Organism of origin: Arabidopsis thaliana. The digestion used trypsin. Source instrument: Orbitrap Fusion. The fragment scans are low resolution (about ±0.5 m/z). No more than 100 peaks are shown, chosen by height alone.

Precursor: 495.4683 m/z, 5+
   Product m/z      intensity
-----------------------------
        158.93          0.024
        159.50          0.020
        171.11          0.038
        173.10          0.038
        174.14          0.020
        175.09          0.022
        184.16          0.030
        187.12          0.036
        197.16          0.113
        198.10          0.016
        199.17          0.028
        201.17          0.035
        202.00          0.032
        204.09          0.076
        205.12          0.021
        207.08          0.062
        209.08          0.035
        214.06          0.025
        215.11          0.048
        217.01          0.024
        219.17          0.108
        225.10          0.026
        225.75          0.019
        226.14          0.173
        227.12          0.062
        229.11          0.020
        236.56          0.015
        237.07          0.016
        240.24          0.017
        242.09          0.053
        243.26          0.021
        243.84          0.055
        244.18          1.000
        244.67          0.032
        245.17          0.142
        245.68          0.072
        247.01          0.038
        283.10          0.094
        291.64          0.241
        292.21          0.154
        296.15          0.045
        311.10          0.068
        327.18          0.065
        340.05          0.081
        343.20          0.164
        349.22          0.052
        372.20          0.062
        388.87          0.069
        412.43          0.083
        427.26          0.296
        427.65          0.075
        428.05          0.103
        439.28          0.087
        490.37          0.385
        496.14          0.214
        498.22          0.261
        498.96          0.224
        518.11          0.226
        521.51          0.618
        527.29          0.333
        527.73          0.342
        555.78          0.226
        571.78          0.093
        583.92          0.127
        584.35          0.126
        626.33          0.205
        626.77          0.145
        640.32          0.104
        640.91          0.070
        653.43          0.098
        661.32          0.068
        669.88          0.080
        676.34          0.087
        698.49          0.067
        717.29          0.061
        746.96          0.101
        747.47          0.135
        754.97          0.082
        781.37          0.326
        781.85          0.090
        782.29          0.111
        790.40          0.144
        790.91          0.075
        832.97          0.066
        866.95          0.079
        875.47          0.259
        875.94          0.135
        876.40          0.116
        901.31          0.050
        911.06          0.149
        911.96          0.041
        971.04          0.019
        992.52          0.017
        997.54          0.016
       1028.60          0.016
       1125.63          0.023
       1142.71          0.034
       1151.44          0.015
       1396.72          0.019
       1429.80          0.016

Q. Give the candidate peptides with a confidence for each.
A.
- KIIGFHGFAGNHVNSIGAYFVPK, 99%

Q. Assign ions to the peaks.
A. 244.18 is y(2), 343.20 is y(3), 490.37 is y(4), 245.68 is y(4)(2+), 653.43 is y(5), 781.37 is y(7), 242.09 is b(2), 412.43 is b(4), 1028.60 is b(10), 1142.71 is b(11), 571.78 is b(11)(2+), 640.32 is b(12)(2+), 427.26 is b(12)(3+), 746.96 is b(14)(2+), 790.40 is b(15)(2+), 527.73 is b(15)(3+), 875.47 is b(17)(2+), 584.35 is b(17)(3+), 911.06 is b(18)(2+), 226.14 is y(2)-H2O, 225.10 is b(2)-NH3, 521.51 is b(15)-H2O(3+)

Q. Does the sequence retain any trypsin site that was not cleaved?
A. The missed-cleavage count is 1, with no cut after K1.